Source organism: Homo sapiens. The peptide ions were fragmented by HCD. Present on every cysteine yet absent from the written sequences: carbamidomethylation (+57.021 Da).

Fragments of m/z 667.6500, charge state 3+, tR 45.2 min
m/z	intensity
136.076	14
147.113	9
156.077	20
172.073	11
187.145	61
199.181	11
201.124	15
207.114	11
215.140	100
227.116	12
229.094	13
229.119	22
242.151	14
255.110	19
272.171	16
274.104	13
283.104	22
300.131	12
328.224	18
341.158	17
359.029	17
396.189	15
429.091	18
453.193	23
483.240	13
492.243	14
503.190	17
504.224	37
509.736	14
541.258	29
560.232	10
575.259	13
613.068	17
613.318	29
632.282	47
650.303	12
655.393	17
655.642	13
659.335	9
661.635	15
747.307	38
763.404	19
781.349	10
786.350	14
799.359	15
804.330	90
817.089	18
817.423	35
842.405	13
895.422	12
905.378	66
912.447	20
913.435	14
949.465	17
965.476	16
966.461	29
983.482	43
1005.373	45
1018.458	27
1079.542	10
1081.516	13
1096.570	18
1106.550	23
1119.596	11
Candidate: GNGALEEQLALTGDGAYNAH, probability 99%
Mods: none
Monoisotopic mass: 1999.9235 Da
Error: +2.3 ppm
Matched intensity: 62%
Backbone bonds with an ion: 15 of 19
Protein match: Integrin alpha-9 (ITGA9, Q13797)
Taxon: Homo sapiens
Neutral mass: 1999.928 Da
Order not shown by the fragments: G1-N2, L5-Q8
Peak annotations:
136.076	14	Y immonium
147.113	9	n/a
156.077	20	y1
172.073	11	b2
187.145	61	internal LT-CO
199.181	11	n/a
201.124	15	n/a
207.114	11	n/a
215.140	100	internal LT
227.116	12	y2
229.094	13	b3
229.119	22	n/a
242.151	14	internal QL
255.110	19	n/a
272.171	16	n/a
274.104	13	internal TGD
283.104	22	b4-NH3
300.131	12	b4
328.224	18	n/a
341.158	17	y3
359.029	17	n/a
396.189	15	b5-NH3
429.091	18	n/a
453.193	23	y9(2+)
483.240	13	n/a
492.243	14	n/a
503.190	17	n/a
504.224	37	y4
509.736	14	y10(2+)
541.258	29	n/a
560.232	10	n/a
575.259	13	y5
613.068	17	n/a
613.318	29	n/a
632.282	47	y6
650.303	12	n/a
655.393	17	n/a
655.642	13	n/a
659.335	9	n/a
661.635	15	n/a
747.307	38	y7
763.404	19	n/a
781.349	10	b8-H2O
786.350	14	y15-NH3(2+)
799.359	15	b8
804.330	90	y8
817.089	18	n/a
817.423	35	n/a
842.405	13	y16-H2O(2+)
895.422	12	b9-NH3
905.378	66	y9
912.447	20	b9
913.435	14	n/a
949.465	17	n/a
965.476	16	b10-H2O
966.461	29	b10-NH3
983.482	43	b10
1005.373	45	n/a
1018.458	27	y10
1079.542	10	b11-NH3
1081.516	13	n/a
1096.570	18	b11
1106.550	23	n/a
1119.596	11	n/a